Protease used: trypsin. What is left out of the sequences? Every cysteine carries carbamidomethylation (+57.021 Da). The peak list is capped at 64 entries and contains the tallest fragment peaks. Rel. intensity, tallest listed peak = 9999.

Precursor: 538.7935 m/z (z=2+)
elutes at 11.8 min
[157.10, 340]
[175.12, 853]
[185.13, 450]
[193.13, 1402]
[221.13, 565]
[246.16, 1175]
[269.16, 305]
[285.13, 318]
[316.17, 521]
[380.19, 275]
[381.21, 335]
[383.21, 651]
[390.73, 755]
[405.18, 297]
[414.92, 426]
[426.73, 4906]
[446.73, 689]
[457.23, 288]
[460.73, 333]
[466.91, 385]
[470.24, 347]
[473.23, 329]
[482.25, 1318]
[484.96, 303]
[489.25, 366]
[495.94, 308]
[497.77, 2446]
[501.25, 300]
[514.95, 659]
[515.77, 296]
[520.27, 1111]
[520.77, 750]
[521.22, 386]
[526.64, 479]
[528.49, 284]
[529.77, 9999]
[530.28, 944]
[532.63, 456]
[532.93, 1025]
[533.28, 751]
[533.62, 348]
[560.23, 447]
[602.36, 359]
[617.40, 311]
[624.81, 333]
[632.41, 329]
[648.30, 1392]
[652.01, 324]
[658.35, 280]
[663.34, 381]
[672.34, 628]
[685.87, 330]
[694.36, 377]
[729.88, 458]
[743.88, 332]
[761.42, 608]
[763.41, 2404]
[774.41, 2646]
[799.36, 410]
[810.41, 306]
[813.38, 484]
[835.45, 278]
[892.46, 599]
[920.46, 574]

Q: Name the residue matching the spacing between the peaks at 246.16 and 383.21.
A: The match is histidine (H): gap 137.05, residue mass 137.06.

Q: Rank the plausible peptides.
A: LAMLQHHAR
Estimated confidence: near certain, 99%

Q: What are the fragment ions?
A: 175.12 -> y1 | 185.13 -> b2 | 246.16 -> y2 | 316.17 -> b3 | 381.21 -> y6(2+) | 383.21 -> y3 | 446.73 -> y7(2+) | 482.25 -> y8(2+) | 520.27 -> y4 | 530.28 -> parent-NH3(2+) | 761.42 -> y6 | 892.46 -> y7

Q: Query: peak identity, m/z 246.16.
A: m/z 246.16 represents y2, namely the last 2 residues (AR), charge 1+.

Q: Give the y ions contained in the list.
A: y1, y2, y3, y4, y6, y7 and y8.

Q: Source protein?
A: Myosin F (TGME49_278870, A0A125YRU2), residues 1454 to 1462.

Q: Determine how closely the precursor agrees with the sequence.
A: The calculated m/z is 538.7927, so the error is +1.4 ppm.